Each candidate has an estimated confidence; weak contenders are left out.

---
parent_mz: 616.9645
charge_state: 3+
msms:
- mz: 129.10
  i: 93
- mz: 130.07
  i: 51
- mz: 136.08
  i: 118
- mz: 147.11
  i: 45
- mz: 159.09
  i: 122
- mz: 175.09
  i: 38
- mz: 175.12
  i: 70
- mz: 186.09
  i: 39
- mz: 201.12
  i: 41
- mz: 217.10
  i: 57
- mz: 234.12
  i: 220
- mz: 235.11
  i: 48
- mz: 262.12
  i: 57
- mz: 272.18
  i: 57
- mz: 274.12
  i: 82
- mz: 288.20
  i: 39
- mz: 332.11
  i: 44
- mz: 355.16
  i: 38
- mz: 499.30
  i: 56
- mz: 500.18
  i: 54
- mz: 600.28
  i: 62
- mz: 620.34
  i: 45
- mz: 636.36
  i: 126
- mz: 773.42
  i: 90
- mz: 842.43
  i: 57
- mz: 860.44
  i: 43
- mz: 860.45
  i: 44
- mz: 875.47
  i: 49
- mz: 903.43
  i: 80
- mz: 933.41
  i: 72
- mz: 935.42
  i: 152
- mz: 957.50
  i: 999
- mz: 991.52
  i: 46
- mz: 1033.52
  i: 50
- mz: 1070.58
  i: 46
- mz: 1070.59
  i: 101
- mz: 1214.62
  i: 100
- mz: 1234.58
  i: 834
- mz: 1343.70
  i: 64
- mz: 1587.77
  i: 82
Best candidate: NFDESWIPSHHLNRP, 0.99
Modified residues: none
Elemental formula: C83H117N25O24
Calculated monoisotopic mass: 1847.8703 Da
Error: +0.7 ppm
Organism: Sordaria macrospora
Observed mass: 1847.872 Da
Termini: one end was not made by the enzyme
Identified fragments: 272.18 = y2; 499.30 = y4; 636.36 = y5; 773.42 = y6; 860.45 = y7; 957.50 = y8; 1070.59 = y9; 1343.70 = y11; 1587.77 = y13; 262.12 = b2; 842.43 = y7-H2O; 234.12 = a2; 274.12 = internal SW; 332.11 = internal DES; 159.09 = imm. W

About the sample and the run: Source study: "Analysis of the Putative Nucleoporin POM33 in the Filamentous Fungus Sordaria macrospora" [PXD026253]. Taxon: Sordaria macrospora. Conditions of this sample: material: mycelium; medium: biomalt maize medium (BMM), liquid; time: 3 days growth; extract: anti-TagRFP-T pulldown, in-gel tryptic digest. Peptides were generated by digestion with trypsin. Data were collected on Q Exactive HF. These are deconvoluted peaks, so an ion of higher charge, the precursor included, can appear at its 1+ m/z.